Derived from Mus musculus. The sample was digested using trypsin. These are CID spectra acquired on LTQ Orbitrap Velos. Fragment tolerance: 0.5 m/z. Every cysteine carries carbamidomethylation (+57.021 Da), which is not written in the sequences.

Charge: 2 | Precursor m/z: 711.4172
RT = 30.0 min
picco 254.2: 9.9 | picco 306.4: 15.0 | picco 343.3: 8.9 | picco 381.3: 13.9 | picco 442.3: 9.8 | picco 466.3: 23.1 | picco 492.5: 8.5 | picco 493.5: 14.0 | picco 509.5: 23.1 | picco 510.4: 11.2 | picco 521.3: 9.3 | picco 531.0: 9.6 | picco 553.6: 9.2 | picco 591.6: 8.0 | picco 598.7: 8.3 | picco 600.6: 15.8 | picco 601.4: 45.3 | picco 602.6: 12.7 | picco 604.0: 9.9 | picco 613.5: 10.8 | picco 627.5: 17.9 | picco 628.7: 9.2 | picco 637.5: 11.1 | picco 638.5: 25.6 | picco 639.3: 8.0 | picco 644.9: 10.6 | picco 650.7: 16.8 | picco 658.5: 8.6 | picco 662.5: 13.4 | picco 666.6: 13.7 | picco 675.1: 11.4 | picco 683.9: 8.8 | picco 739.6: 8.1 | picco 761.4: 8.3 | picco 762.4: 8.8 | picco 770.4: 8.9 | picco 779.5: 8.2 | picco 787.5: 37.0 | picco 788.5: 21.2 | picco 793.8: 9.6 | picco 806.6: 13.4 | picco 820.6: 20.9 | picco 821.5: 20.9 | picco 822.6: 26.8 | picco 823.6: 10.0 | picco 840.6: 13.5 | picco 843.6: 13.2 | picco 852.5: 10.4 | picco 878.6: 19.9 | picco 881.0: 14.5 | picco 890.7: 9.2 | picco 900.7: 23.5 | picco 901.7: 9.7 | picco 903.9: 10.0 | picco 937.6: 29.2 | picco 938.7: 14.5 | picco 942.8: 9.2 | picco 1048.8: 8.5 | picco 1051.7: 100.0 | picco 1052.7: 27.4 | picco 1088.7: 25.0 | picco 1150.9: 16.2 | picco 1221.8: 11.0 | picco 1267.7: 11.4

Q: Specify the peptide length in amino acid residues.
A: Length: 13 residues.

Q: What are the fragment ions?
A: y9 (1051.7), y8 (937.6), y9+i (1052.7), y7 (822.6), y5 (638.5), y4 (509.5), y8+i (938.7), y3 (381.3), b12 (1267.7), y11 (1221.8), y7+i (823.6), b3-H2O (254.2), a4 (343.3), y5+i (639.3)

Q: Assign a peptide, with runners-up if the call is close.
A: VTAVNDIAEQLLK(+8)
Est. probability: 99%
Competing matches: none found

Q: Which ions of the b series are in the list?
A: b12.

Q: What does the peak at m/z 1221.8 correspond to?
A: mz=1221.8; ion=y11; description=the last 11 residues (AVNDIAEQLLK), charge 1+

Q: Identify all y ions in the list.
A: y3, y4, y5, y7, y8, y9 and y11.

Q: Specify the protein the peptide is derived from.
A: Spectrin beta chain (Sptbn2, Q68FG2), residues 908 to 920.